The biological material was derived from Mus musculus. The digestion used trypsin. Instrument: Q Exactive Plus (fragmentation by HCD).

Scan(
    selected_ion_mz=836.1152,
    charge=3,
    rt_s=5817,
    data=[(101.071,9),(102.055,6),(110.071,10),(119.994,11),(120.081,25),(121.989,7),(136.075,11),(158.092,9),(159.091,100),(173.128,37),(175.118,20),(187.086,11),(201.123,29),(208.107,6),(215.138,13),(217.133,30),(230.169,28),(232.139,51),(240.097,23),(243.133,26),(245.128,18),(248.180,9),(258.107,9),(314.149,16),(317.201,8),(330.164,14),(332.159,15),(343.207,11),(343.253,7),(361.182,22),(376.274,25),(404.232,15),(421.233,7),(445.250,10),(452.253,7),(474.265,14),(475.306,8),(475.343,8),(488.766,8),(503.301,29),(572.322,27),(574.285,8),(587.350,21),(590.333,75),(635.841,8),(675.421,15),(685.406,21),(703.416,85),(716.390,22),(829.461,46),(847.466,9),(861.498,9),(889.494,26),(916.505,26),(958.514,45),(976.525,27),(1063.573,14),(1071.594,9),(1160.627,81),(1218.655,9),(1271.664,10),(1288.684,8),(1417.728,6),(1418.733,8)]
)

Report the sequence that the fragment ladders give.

Neutral precursor mass: 2505.324 Da, from m/z 836.1152 at charge 3+.

Take water plus a proton (19.018) as the start and read the y series from the C-terminus:
y1 175.118: +156.100 = R
y2 232.139: +57.021 = G
y3 361.182: +129.043 = E
y4 474.265: +113.083 = L/I
y5 587.350: +113.085 = L/I
y6 716.390: +129.040 = E
y8 916.505: +200.115 = perhaps L/I + S, or T + V (order unknown)
y9 1063.573: +147.068 = F
y10 1160.627: +97.054 = P
y11 1288.684: +128.057 = Q
y12 1417.728: +129.044 = E
Last y -> MH+ (whole peptide): 1088.60 = an unresolved gap

Reading the b ions from the N-terminus, with a proton (1.007) as the start:
b1 317.201: +316.194 = S with the terminal +229.16
b2 404.232: +87.031 = S
b3 503.301: +99.069 = V
b4 590.333: +87.032 = S
b5 703.416: +113.083 = L/I
b6 889.494: +186.078 = W
b7 976.525: +87.031 = S
b9 1218.655: +242.130 = perhaps E + L/I (order unknown)

From b 976.525, y 1417.728 and the neutral mass: 113.09 = L/I

From these steps alone: [+229.1629]-SSVSLWSLEQPF(200.115 Da)ELLEGR. Mass does not tell L from I, so L stands for either.

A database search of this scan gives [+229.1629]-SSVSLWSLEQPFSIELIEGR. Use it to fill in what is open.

- SI: calculated 200.116, observed 200.115
Peptide mass: 2505.332 Da (calculated).

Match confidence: high, 99%
Explained peaks: 101.071 Imm-Q, 102.055 Imm-E, 120.081 Imm-F, 158.092 y1-17, 159.091 Imm-W, 173.128 internal SL-28, 175.118 y1, 201.123 internal SL, 215.138 internal LE-28, 217.133 internal PF-28, 230.169 tag ion, 232.139 y2, 240.097 internal EQ-18, 243.133 internal LE, 245.128 internal PF, 258.107 internal EQ, 314.149 internal PFS-18, 317.201 b1, 330.164 internal SLE, 332.159 internal PFS, 361.182 y3, 404.232 b2, 474.265 y4, 475.306 a3, 503.301 b3, 572.322 b4-18, 574.285 internal PFSIE, 587.350 y5, 590.333 b4, 635.841 y11-18^2+, 675.421 a5, 685.406 b5-18, 703.416 b5, 716.390 y6, 861.498 a6, 889.494 b6, 916.505 y8, 958.514 b7-18, 976.525 b7, 1063.573 y9, 1071.594 b8-18, 1160.627 y10, 1218.655 b9, 1271.664 y11-17, 1288.684 y11, 1417.728 y12, 1418.733 y12 M+1